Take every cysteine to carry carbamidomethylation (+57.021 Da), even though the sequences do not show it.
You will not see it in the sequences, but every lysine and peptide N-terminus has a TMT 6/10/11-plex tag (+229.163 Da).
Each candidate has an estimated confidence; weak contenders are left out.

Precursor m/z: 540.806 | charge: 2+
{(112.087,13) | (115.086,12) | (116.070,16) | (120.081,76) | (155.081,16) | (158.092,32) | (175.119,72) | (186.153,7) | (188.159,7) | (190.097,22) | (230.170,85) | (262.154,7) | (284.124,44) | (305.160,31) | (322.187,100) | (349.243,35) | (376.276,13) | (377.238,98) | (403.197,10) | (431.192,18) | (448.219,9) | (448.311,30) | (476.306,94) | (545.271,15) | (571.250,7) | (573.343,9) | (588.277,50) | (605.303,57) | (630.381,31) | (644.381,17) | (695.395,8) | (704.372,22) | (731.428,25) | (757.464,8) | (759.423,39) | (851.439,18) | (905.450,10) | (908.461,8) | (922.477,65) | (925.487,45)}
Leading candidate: FVPGEFR [99%]
Modifications: only the fixed ones
Chemical formula: C49[13C]4H78N11[15N]O12
Theoretical neutral mass: 1079.5967 Da
Matched intensity: 76%
Cleavages seen: 5 of 6
Peak assignments:
y1 +R: 175.119
y2 +F: 322.187
y5 +PGE: 605.303
y6 +V: 704.372
b1 +F: 377.238
b2 +V: 476.306
b4 +PG: 630.381
b5 +E: 759.423
y1-NH3: 158.092
y2-NH3: 305.160
y5-NH3: 588.277
a1: 349.243
a2: 448.311
a5: 731.428
PG internal: 155.081
PGE internal: 284.124
PGEF internal: 431.192
Imm-R-NH3: 112.087
Imm-F: 120.081
intact tag: 230.170

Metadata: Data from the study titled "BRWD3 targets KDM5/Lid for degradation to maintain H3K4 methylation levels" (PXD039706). Origin (species): Drosophila melanogaster. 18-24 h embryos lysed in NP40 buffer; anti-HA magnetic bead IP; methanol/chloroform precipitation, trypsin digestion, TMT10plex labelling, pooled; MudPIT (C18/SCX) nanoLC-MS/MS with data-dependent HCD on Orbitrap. Sample details: material: embryos; time: 18-24 h after egg laying; extract: anti-HA immunoprecipitation; mixed conditions: BRWD3-HA IP and Oregon-R control IP, 3 replicates each. Digestion was done with trypsin. Run on Orbitrap Fusion, fragmented with HCD.